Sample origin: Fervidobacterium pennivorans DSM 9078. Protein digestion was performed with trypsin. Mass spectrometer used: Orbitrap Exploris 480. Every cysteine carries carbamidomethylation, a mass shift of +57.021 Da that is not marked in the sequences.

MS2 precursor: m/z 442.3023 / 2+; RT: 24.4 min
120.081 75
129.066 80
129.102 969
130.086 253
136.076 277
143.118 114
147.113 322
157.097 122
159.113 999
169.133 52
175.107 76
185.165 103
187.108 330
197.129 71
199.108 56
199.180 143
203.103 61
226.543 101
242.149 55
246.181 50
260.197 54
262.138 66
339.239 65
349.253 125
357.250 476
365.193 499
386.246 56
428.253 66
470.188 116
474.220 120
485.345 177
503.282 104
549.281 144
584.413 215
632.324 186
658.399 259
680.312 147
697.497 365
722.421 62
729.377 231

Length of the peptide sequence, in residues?
Its length is 8 residues.

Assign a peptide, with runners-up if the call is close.
SVIVKPLK
Chance of being right: 99%

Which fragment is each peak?
147.11,y1
260.20,y2
357.25,y3
485.35,y4
584.41,y5
697.50,y6
349.25,y6++
187.11,b2
129.10,y1-H2O
130.09,y1-NH3
339.24,y3-H2O
159.11,a2

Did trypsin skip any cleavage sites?
No site was missed.

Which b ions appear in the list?
b2.